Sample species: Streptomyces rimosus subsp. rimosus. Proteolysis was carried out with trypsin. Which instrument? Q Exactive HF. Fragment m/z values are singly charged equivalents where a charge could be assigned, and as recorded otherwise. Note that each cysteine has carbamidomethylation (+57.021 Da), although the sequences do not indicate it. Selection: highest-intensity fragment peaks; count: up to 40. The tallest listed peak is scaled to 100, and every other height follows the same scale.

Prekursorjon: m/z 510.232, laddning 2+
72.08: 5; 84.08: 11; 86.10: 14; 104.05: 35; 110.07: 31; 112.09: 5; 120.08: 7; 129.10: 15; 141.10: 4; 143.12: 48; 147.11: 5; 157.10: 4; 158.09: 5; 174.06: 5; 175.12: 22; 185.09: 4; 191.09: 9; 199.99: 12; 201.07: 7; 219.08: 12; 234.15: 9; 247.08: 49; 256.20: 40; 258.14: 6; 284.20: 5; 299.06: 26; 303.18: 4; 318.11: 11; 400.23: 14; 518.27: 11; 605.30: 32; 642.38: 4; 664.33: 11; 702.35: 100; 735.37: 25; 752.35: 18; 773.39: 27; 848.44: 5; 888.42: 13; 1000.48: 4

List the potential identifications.
1. MDAPSSNAAR, 0.99

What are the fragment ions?
104.05 M immonium | 112.09 R-17 immonium | 157.10 int. PS-28 | 158.09 y1-17 | 175.12 y1 | 185.09 int. PS | 219.08 a2 | 247.08 b2 | 318.11 b3 | 518.27 y5 | 605.30 y6 | 702.35 y7 | 773.39 y8 | 888.42 y9

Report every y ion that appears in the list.
y1, y5, y6, y7, y8 and y9.

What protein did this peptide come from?
Bifunctional protein PyrR (pyrR, A0ABY3ZAZ3), residues 1 to 10.